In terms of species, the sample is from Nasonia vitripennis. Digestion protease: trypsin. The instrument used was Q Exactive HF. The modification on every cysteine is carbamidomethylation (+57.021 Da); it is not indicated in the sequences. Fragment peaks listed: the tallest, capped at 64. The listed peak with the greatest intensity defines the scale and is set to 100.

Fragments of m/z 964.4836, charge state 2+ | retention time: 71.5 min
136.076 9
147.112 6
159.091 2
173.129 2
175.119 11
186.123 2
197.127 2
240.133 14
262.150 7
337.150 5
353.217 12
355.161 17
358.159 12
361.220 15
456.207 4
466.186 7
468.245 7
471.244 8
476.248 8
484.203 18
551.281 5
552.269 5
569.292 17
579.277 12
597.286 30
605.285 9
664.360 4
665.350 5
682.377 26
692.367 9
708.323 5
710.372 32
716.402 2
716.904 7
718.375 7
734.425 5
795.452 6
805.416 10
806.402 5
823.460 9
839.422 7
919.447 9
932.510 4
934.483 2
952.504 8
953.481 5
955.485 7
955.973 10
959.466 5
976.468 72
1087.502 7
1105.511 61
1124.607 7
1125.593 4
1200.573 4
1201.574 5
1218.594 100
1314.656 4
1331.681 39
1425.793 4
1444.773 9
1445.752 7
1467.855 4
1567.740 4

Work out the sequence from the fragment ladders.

Precursor m/z = 964.4836, charge = 2+, neutral mass = 1926.953 Da.

The y-ion series, read from the C-terminus, with a start of 19.018 (water plus a proton):
y1 175.119: +156.101 = R
y2 262.150: +87.031 = S
y3 361.220: +99.070 = V
y4 476.248: +115.028 = D
y5 605.285: +129.037 = E
y6 718.375: +113.090 = L/I
y8 919.447: +201.072 = possibly N + S (order not shown)
y9 976.468: +57.021 = G
y10 1105.511: +129.043 = E
y11 1218.594: +113.083 = L/I
y12 1331.681: +113.087 = L/I
y13 1444.773: +113.092 = L/I
Gap between the last y ion and the whole peptide (MH+): 483.19 = an unassigned stretch

b ladder (N-terminus first), start = proton (1.007):
b? 240.133: +239.126 = an unassigned stretch
b? 355.161: +115.028 = D
b? 484.203: +129.042 = E
b? 597.286: +113.083 = L/I
b? 710.372: +113.086 = L/I
b? 823.460: +113.088 = L/I
b? 952.504: +129.044 = E
b? 1567.740: +615.236 = an unassigned stretch
Last b ion to MH+ minus water: 342.21 = an unassigned stretch

Combined: (239.126 Da)DELLLEG(201.072 Da)LEDVSR. These steps give only the mass of each gap. Each L may be isoleucine.

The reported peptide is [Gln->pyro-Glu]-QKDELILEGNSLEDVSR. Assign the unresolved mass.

Gap 239.126 -> [Gln->pyro-Glu]-QK (239.127)
Gap 201.072 -> NS (201.075)
The peptide's calculated mass is 1926.953 Da.

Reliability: 99%
What each peak is: 175.12 [y1+]; 240.13 [b2+]; 262.15 [y2+]; 337.15 [b3-H2O+]; 355.16 [b3+]; 358.16 [int. DEL]; 361.22 [y3+]; 456.21 [a4+]; 466.19 [b4-H2O+]; 468.25 [b8-NH3++]; 471.24 [int. DELI]; 476.25 [y4+]; 484.20 [b4+]; 569.29 [a5+]; 579.28 [b5-H2O+]; 597.29 [b5+]; 605.29 [y5+]; 682.38 [a6+]; 692.37 [b6-H2O+]; 710.37 [b6+]; 718.38 [y6+]; 823.46 [b7+]; 919.45 [y8+]; 934.48 [b8-H2O+]; 952.50 [b8+]; 955.49 [prec-H2O++]; 955.97 [prec-NH3++]; 976.47 [y9+]; 1087.50 [y10-H2O+]; 1105.51 [y10+]; 1200.57 [y11-H2O+]; 1201.57 [y11-NH3+]; 1218.59 [y11+]; 1314.66 [y12-NH3+]; 1331.68 [y12+]; 1444.77 [y13+]; 1567.74 [b14+]